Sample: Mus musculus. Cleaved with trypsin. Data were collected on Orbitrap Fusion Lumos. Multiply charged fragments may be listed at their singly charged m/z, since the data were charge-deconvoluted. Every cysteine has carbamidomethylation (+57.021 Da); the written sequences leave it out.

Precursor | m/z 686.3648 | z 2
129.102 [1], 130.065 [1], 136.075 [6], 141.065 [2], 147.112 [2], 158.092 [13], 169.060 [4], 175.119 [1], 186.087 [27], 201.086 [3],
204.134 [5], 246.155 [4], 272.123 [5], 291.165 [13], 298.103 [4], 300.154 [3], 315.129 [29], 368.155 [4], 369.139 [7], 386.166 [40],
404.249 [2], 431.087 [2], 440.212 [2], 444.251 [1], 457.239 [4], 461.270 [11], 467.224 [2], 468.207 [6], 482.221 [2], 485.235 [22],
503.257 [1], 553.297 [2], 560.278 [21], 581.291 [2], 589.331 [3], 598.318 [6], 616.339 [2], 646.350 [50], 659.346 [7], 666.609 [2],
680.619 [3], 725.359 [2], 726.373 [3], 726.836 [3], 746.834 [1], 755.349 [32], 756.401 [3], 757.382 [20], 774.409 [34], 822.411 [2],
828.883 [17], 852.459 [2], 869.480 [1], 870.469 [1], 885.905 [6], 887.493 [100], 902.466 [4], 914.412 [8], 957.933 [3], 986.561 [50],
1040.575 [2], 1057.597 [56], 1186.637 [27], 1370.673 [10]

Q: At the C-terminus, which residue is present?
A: K (lysine).

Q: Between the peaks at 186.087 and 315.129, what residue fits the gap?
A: Here the gap is 129.042, a match for glutamate (E) with its residue mass of 129.043.

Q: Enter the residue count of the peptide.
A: Residue count: 14.

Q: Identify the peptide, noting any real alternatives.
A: NAEAVLQGQGLSGK
Chance of being right: 0.99

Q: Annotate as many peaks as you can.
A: 887.493 [y9+], 1057.597 [y11+], 646.350 [y7+], 986.561 [y10+], 386.166 [b4+], 774.409 [y8+], 315.129 [b3+], 186.087 [b2+], 1186.637 [y12+], 485.235 [b5+], 757.382 [y8-NH3+], 291.165 [y3+], 158.092 [a2+], 461.270 [y5+], 369.139 [b4-NH3+], 468.207 [b5-NH3+], 598.318 [b6+], 272.123 [int. AEA], 204.134 [y2+], 298.103 [b3-NH3+], 457.239 [a5+], 368.155 [b4-H2O+], 169.060 [b2-NH3+], 589.331 [y6+], 756.401 [y8-H2O+], 300.154 [int. EAV], 201.086 [int. AE], 726.373 [b7+], 467.224 [b5-H2O+], 404.249 [y4+], 1040.575 [y11-NH3+], 581.291 [b6-NH3+], 147.112 [y1+], 444.251 [y9++], 870.469 [y9-NH3+], 129.102 [y1-H2O+], 869.480 [y9-H2O+]

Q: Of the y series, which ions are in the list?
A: y1, y2, y3, y4, y5, y6, y7, y8, y9, y10, y11 and y12.

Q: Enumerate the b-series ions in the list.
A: b2, b3, b4, b5, b6 and b7.